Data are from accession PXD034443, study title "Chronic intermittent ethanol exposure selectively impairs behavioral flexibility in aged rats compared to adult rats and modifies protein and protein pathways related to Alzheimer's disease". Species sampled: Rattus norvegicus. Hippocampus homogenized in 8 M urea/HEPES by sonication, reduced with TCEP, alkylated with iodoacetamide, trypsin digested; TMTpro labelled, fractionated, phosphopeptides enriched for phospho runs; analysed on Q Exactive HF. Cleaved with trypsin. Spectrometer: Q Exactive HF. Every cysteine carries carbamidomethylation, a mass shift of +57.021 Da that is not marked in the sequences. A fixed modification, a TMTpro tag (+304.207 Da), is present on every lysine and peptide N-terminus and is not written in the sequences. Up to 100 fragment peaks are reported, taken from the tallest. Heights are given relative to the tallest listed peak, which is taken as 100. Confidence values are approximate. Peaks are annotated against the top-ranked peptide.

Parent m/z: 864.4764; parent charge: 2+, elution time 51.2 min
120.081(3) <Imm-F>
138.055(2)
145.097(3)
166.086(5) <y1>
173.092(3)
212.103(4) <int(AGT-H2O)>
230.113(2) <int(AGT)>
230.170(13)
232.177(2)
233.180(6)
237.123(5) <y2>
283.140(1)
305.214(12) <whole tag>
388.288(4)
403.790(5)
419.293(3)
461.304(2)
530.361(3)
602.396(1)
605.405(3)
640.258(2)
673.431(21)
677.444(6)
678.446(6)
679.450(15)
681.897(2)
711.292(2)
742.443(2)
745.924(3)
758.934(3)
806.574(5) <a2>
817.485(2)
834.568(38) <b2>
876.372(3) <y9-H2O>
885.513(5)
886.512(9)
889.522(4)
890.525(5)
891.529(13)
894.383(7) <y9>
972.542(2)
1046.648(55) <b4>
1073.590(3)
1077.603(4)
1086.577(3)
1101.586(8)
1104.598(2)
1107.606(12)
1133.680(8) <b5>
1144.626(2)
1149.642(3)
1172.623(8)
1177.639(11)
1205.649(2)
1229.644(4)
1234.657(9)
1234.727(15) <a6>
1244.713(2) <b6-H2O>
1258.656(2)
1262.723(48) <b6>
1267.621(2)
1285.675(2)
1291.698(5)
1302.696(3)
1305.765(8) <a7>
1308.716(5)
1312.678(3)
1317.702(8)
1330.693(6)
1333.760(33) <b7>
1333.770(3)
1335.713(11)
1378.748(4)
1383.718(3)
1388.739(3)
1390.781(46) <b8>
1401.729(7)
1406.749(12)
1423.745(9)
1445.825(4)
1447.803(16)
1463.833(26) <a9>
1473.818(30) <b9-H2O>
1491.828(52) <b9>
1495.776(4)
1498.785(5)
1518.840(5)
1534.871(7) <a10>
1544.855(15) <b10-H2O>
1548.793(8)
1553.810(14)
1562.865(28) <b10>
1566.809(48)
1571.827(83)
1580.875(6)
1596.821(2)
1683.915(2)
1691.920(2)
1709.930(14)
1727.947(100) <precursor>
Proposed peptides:
1. PKPDSEAGTAF, near certain
Modifications: only the fixed ones | Chemical formula: C65[13C]14H124N14[15N]4O24 | Monoisotopic mass: 1726.9387 Da | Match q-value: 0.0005 | Observed mass: 1726.938 Da